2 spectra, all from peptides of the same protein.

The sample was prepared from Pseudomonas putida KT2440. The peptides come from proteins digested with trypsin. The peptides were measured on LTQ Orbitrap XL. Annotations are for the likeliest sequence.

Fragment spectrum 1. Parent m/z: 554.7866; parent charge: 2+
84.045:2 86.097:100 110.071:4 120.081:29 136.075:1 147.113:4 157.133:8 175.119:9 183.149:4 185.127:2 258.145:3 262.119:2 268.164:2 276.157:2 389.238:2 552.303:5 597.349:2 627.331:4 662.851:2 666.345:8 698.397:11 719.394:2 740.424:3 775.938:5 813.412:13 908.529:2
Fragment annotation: 147.113 = y1 | 276.157 = y2 | 389.238 = y3 | 552.303 = y4 | 666.345 = y5 | 813.412 = y6 | 258.145 = y2-H2O | 84.045 = a1 | 268.164 = a3 | 157.133 = internal-AI-CO | 185.127 = internal-AI | 262.119 = internal-FN | 86.097 = imm(L/I) | 120.081 = imm(F) | 136.075 = imm(Y)
Ranking:
* (pyro)-QAIFNYLEK	0.99

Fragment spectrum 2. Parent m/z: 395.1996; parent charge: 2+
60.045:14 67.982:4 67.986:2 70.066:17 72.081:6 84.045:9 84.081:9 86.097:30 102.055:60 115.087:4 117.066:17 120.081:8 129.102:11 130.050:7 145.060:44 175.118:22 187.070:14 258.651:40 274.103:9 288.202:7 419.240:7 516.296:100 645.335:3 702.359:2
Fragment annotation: 175.118 = y1 | 288.202 = y2 | 419.240 = y3 | 516.296 = y4 | 258.651 = y4++ | 645.335 = y5 | 702.359 = y6 | 145.060 = b2 | 274.103 = b3 | 60.045 = a1 | 117.066 = a2 | 187.070 = internal-GE | 70.066 = imm(P) | 84.045 = imm(E-H2O) | 86.097 = imm(L/I) | 102.055 = imm(E)
Ranking:
* SGEPMIR	0.99

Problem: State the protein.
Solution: Bifunctional protein PutA (putA, Q88D80).

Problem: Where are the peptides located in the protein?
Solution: QAIFNYLEK (35-43), SGEPMIR (237-243).

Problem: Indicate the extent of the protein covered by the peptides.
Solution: Coverage: 16 of 1317 residues, 1%.